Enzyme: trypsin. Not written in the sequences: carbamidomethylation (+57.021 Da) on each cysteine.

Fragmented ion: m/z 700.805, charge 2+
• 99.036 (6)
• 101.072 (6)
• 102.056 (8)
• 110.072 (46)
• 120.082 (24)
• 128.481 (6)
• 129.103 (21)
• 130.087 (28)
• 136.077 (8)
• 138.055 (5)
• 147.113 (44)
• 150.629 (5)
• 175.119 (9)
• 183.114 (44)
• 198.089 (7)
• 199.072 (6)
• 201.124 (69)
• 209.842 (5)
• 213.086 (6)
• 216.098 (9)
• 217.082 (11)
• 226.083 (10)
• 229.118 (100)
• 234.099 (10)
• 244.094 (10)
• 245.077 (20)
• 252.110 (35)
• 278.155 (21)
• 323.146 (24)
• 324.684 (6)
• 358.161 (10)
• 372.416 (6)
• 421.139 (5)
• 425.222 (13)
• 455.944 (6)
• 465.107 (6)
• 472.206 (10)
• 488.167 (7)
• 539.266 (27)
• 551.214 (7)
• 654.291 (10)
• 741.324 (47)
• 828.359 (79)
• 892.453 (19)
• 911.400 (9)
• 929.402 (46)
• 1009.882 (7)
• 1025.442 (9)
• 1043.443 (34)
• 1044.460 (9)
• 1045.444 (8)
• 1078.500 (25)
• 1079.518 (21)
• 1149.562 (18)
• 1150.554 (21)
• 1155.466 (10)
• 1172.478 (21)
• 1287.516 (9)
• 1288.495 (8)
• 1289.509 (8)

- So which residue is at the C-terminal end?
  K (lysine).

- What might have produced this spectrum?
  LDENTSSDNFMK
Confidence: firm, 99%

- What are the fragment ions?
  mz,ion
102.056,imm. E
120.082,imm. F
129.103,y1-H2O
130.087,y1-NH3
147.113,y1
198.089,internal NT-H2O
201.124,a2
216.098,internal NT
217.082,internal DE-CO
226.083,internal EN-H2O
229.118,b2
244.094,internal EN
245.077,internal DE
278.155,y2
358.161,b3
425.222,y3
472.206,b4
539.266,y4
654.291,y5
741.324,y6
828.359,y7
911.400,y8-H2O
929.402,y8
1025.442,y9-H2O
1043.443,y9
1155.466,y10-NH3
1172.478,y10
1287.516,y11

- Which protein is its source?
  L-glutamate gamma-semialdehyde dehydrogenase (F7218_02085, A0A7K1NZN3, Helicobacter pylori), residues 411 to 422 (other genes whose proteins hold it: 35).

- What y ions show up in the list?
  y1, y2, y3, y4, y5, y6, y7, y8, y9, y10 and y11.